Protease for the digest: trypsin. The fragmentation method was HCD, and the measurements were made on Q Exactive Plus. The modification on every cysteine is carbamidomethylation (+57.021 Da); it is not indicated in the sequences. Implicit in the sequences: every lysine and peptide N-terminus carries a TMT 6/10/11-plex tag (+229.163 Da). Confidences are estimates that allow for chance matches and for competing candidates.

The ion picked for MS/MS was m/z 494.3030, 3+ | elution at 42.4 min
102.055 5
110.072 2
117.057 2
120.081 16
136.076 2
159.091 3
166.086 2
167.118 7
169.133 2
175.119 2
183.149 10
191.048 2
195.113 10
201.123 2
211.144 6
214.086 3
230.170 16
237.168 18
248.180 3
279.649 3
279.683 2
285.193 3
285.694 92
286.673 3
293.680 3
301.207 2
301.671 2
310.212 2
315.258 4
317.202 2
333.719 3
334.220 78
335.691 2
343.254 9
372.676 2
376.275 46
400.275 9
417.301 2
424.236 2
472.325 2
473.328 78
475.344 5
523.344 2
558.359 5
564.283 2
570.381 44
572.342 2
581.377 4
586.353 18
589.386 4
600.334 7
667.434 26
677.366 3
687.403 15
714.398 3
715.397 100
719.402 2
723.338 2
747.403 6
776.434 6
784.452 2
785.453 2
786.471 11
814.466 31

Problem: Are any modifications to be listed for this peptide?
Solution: None to report.

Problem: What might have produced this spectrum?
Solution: IGWEVPPPK
Probability: 99%

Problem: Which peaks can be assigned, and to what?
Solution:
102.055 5 imm(E)
110.072 2 none
117.057 2 none
120.081 16 none
136.076 2 none
159.091 3 imm(W)
166.086 2 none
167.118 7 PP-CO internal
169.133 2 none
175.119 2 none
183.149 10 none
191.048 2 none
195.113 10 PP internal
201.123 2 none
211.144 6 none
214.086 3 none
230.170 16 tag ion
237.168 18 y2++
248.180 3 none
279.649 3 none
279.683 2 none
285.193 3 none
285.694 92 y3++
286.673 3 none
293.680 3 none
301.207 2 none
301.671 2 none
310.212 2 none
315.258 4 a1
317.202 2 none
333.719 3 none
334.220 78 y4++
335.691 2 none
343.254 9 b1
372.676 2 none
376.275 46 y1
400.275 9 b2
417.301 2 none
424.236 2 none
472.325 2 none
473.328 78 y2
475.344 5 none
523.344 2 none
558.359 5 a3
564.283 2 none
570.381 44 y3
572.342 2 none
581.377 4 none
586.353 18 b3
589.386 4 none
600.334 7 none
667.434 26 y4
677.366 3 none
687.403 15 a4
714.398 3 none
715.397 100 b4
719.402 2 none
723.338 2 none
747.403 6 none
776.434 6 none
784.452 2 none
785.453 2 none
786.471 11 a5
814.466 31 b5

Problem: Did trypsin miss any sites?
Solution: The peptide contains none.

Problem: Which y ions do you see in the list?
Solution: y1, y2, y3 and y4.